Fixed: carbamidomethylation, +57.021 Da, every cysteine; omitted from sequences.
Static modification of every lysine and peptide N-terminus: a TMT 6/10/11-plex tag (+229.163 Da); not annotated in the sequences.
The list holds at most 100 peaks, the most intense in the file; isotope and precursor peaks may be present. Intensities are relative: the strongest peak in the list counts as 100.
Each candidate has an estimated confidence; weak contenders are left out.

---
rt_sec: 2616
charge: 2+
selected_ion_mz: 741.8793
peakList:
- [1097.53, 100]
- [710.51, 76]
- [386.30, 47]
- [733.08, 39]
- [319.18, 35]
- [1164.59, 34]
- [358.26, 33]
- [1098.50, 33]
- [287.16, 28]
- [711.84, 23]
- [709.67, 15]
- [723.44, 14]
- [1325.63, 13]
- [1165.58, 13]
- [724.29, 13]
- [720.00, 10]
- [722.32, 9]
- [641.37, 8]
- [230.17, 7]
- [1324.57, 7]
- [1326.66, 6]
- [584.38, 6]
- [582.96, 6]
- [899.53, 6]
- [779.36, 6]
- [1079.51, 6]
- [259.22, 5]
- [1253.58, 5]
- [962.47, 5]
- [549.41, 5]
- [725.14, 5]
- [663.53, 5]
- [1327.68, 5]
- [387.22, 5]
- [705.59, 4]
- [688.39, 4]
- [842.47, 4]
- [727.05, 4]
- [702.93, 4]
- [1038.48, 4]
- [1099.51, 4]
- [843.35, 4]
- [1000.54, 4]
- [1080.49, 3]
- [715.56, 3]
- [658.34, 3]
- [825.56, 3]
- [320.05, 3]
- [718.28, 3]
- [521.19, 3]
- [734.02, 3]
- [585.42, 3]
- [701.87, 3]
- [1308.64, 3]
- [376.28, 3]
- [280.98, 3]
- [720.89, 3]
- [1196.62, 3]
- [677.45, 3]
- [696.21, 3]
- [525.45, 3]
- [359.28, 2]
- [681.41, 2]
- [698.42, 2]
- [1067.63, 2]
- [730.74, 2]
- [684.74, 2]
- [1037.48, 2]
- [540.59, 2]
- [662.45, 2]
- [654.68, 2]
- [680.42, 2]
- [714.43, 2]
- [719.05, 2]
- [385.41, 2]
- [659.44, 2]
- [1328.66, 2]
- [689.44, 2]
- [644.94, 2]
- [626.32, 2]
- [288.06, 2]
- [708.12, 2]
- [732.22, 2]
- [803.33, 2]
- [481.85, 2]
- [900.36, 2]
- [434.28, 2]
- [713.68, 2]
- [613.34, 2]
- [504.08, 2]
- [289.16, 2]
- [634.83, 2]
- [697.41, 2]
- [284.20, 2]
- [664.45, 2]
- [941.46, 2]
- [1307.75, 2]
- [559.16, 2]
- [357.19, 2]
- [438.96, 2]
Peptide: GVPTGPSHSDSGR
Confidence: high
Not ruled out: none close
Modifications: only the fixed ones; Formula: C58[13C]4H100N19[15N]O22; Monoisotopic mass: 1481.7426 Da; Precursor error: +1.0 ppm; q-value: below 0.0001; Source protein: Leucine zipper putative tumor suppressor 2 (LZTS2, Q9BRK4); Protein's organism: Homo sapiens; Observed mass: 1481.744 Da; Order not shown by the fragments: P6-S7, S9-D10, S11-G12
Annotation: y3 = 319.18; y5 = 521.19; y6 = 658.34; y8 = 842.47; y9 = 899.53; y10 = 1000.54; y11 = 1097.53; y12 = 1196.62; b1 = 287.16; b2 = 386.30; b4 = 584.38; b5 = 641.37; b7 = 825.56; b8 = 962.47; b10 = 1164.59; b12 = 1308.64; y11-H2O = 1079.51; a1 = 259.22; a2 = 358.26; p-H2O++ = 733.08; b2 13C = 387.22; b4 13C = 585.42; y9 13C = 900.36; y11 13C = 1098.50; b10 13C = 1165.58

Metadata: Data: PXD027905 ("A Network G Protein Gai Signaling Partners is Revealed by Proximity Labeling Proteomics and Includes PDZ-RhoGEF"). Species of origin: Homo sapiens. The study used BioID2 proximity labeling in intact cells to find proteins that selectively interact with the GTP-bound (active) form of Gαi1. Biotinylated proteins from cells expressing BioID2-tagged Gαi1 constructs, including a constitutively active mutant, were compared by TMT 10-plex quantitative proteomics. All conditions are multiplexed in one pooled, fractionated sample. The peptides come from proteins digested with trypsin. Run on Orbitrap Fusion, fragmented with CID. Expect fragment mass errors of up to 0.5 m/z.